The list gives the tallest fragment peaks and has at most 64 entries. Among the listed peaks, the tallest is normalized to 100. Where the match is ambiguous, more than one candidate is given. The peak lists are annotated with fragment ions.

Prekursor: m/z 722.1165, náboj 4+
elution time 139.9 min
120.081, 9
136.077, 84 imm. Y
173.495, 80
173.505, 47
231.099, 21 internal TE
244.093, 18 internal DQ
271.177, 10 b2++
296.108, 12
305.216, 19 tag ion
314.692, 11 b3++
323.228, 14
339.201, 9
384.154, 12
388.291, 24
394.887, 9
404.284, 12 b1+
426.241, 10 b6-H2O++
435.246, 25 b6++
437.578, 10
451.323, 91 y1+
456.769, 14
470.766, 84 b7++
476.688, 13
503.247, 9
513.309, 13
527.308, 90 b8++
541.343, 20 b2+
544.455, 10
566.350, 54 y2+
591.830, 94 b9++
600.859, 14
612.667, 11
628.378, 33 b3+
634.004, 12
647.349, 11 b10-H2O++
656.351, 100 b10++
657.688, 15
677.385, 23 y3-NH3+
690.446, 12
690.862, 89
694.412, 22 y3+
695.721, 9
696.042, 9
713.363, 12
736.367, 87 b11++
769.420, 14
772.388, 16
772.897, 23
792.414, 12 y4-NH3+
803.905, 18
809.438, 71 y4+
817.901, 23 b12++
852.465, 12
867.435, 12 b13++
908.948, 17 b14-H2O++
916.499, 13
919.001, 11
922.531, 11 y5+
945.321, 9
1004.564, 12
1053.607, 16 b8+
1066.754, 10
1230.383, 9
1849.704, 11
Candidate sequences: {"(tmtpro)-VHSPSGALEEC(cam)YVTEIDQDK(tmtpro)": "99%"}
Elemental formula: C112[13C]14H199N27[15N]4O43S
Error: -1.4 ppm
Explained intensity: 63%
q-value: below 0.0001
Protein's organism: Mus musculus
Measured neutral mass: 2884.437 Da
Stretches of unproven order: P4-G6, T14-E15

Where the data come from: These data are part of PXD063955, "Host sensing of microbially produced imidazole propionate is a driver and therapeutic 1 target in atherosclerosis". Species: Mus musculus. The sample was digested using trypsin. The fragmentation method was HCD, and the measurements were made on Orbitrap Fusion.